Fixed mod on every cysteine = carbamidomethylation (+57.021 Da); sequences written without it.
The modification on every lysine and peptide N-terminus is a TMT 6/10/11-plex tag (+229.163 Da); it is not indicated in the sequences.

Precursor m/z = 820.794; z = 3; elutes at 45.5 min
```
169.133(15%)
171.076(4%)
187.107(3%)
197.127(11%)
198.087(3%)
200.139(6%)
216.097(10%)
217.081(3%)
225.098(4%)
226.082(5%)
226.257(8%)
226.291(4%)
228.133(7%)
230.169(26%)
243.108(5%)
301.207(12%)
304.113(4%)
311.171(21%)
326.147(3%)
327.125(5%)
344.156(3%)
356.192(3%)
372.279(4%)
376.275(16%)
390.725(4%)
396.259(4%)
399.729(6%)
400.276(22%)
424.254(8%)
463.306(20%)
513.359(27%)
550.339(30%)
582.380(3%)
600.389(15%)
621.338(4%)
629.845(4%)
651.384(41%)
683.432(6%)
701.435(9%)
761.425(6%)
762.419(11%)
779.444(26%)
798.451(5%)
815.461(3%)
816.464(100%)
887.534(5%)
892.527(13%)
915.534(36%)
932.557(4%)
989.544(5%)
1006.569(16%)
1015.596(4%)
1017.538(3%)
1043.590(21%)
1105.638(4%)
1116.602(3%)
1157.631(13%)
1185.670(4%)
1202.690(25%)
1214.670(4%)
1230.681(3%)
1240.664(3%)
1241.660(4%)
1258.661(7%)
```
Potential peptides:
#1 AVLSTDVQNTPVNLQTSSK	99%
Modified residues: only the fixed ones; Elemental formula: C100[13C]8H184N26[15N]2O36; Calculated mass: 2459.3637 Da; Intensity explained: 89%; Bonds covered: 18 of 18; Protein match: PHD finger protein 21A (PHF21A, Q96BD5); Protein's organism: Homo sapiens; Observed mass: 2459.360 Da
Peak labels: int(PV-CO) at 169.133, int(PV) at 197.127, int(NT-H2O) at 198.087, int(VQ-CO) at 200.139, int(NT) at 216.097, int(TD) at 217.081, int(VQ) at 228.133, cleaved tag at 230.169, int(QN) at 243.108, b(1) at 301.207, int(STD) at 304.113, int(PVN) at 311.171, int(QNT-H2O) at 326.147, int(QNT) at 344.156, int(NLQ) at 356.192, a(2) at 372.279, y(1) at 376.275, b(2) at 400.276, int(PVNL) at 424.254, y(2) at 463.306, b(3) at 513.359, y(3) at 550.339, b(4)-H2O at 582.380, b(4) at 600.389, y(4) at 651.384, b(5)-H2O at 683.432, b(5) at 701.435, y(5)-H2O at 761.425, y(5)-NH3 at 762.419, y(5) at 779.444, b(6)-H2O at 798.451, b(6) at 816.464, a(7) at 887.534, y(6) at 892.527, b(7) at 915.534, y(7)-NH3 at 989.544, y(7) at 1006.569, a(8) at 1015.596, b(8) at 1043.590, y(8) at 1105.638, b(9) at 1157.631, y(9)-NH3 at 1185.670, y(9) at 1202.690, prec++ at 1230.681, b(10)-H2O at 1240.664, b(10)-NH3 at 1241.660

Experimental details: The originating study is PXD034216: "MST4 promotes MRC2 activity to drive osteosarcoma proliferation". Biological source: Homo sapiens. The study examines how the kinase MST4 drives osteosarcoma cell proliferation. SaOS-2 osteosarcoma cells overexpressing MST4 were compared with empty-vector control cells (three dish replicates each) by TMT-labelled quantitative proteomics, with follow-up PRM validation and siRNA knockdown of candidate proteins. The sample: strain: SaOS-2; material: osteosarcoma cells; tmt mix: MST4 overexpression and empty vector control, three replicates each. For digestion, trypsin was used. Fragmentation: HCD; instrument: Orbitrap Fusion.